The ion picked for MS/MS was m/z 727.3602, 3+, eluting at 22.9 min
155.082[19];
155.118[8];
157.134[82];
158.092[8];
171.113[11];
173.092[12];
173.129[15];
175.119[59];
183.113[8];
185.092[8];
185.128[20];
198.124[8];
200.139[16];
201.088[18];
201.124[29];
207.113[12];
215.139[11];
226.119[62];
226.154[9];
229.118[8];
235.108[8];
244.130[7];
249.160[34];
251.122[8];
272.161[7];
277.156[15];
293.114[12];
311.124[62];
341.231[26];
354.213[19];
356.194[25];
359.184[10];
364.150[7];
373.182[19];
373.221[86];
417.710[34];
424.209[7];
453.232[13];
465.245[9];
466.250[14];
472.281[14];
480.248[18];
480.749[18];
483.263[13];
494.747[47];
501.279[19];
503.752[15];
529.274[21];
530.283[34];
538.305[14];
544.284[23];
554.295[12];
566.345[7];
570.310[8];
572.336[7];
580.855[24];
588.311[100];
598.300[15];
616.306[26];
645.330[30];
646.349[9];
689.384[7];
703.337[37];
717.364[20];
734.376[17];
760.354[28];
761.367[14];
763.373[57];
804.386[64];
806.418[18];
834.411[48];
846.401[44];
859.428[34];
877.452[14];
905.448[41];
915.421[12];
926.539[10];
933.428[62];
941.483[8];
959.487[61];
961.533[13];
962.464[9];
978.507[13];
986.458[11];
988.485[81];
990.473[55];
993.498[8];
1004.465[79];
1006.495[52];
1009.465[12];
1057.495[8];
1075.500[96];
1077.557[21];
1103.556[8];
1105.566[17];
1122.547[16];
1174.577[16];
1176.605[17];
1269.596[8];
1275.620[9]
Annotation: 175.119 = y1 +R; 373.221 = y3 +PT; 501.279 = y4 +Q; 588.311 = y5 +S; 703.337 = y6 +D; 804.386 = y7 +T; 933.428 = y8 +E; 1004.465 = y9 +A; 1075.500 = y10 +A; 1174.577 = y11 +V; 1275.620 = y12 +T; 373.182 = b3 +RSE; 529.274 = b5 +GV; 616.306 = b6 +S; 763.373 = b7 +F; 834.411 = b8 +A; 417.710 = b8^2; 905.448 = b9 +A; 453.232 = b9^2; 1006.495 = b10 +T; 503.752 = b10^2; 1105.566 = b11 +V; 1176.605 = b12 +A; 158.092 = y1-17; 356.194 = y3-17; 483.263 = y4-18; 915.421 = y8-18; 986.458 = y9-18; 1057.495 = y10-18; 598.300 = b6-18; 988.485 = b10-18; 494.747 = b10-18^2; 544.284 = b11-18^2; 806.418 = a8; 877.452 = a9; 978.507 = a10; 155.082 = int(AT-18); 171.113 = int(VA); 173.092 = int(AT); 173.129 = int(TV-28); 183.113 = int(TV-18); 198.124 = int(QP-28); 201.088 = int(AE); 201.124 = int(TV); 207.113 = int(SF-28); 226.119 = int(QP); 235.108 = int(SF); 244.130 = int(GVS); 272.161 = int(ATV)
Plausible peptides:
#1 RSEGVSFAATVAAETDSQPTR (99%)
Mods: none
Share of listed intensity explained: 61%
Organism: Nitrospira moscoviensis
Neutral mass: 2179.059 Da
Order taken from the database: R1-E3, G4-V5, P19-T20

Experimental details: Sample organism: Nitrospira moscoviensis. Sample conditions: strain: M-1; genome: NZ_CP011801.1; material: cells; medium: NOB mineral salts medium with nitrite; setting: membrane bioreactor, steady state; extract: membrane protein fraction (DDM solubilised). Proteins were subjected to digestion with trypsin. The instrument was Q Exactive.